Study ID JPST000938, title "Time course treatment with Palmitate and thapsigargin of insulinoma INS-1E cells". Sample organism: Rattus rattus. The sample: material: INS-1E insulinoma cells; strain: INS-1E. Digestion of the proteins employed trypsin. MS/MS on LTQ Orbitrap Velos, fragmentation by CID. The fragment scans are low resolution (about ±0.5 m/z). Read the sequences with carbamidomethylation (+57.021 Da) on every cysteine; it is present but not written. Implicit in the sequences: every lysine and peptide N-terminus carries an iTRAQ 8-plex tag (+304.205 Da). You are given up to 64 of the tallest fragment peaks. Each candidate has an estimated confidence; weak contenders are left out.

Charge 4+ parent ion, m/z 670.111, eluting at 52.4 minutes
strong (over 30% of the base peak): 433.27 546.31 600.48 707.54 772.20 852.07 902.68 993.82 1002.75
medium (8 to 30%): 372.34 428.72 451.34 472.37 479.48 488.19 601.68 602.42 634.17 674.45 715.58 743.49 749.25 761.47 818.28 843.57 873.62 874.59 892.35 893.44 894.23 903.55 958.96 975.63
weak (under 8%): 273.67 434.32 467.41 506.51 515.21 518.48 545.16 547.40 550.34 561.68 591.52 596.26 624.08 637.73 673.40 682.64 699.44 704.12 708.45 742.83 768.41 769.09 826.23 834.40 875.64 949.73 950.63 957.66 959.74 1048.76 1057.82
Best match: QIQSLTCEVDGLRGTNEALLR (prob. 99%)
Mods: only the fixed ones
Chemical formula: C105[13C]7H193N34[15N]O38S
Precursor neutral mass: 2676.415 Da
Residues whose order the peaks leave open: V9-D10, L12-R13, G14-T15, N16-E17, A18-R21
What each peak is: y16^2 = 902.68 | b1 = 433.27 | y11^2 = 600.48 | y15^2 = 852.07 | y13^2 = 707.54 | y18^2 = 1002.75 | b2 = 546.31 | y14^2 = 772.20 | b4-H2O = 743.49 | b5 = 874.59 | b4 = 761.47 | b3 = 674.45 | y8 = 873.62 | y20^3 = 749.25 | y17^2 = 958.96 | y16-H2O^2 = 893.44 | y4 = 472.37 | y6 = 715.58 | b6 = 975.63 | b5 13C = 875.64 | b1 13C = 434.32 | b11^2 = 768.41 | a2 = 518.48 | b6-H2O = 957.66 | b2 13C = 547.40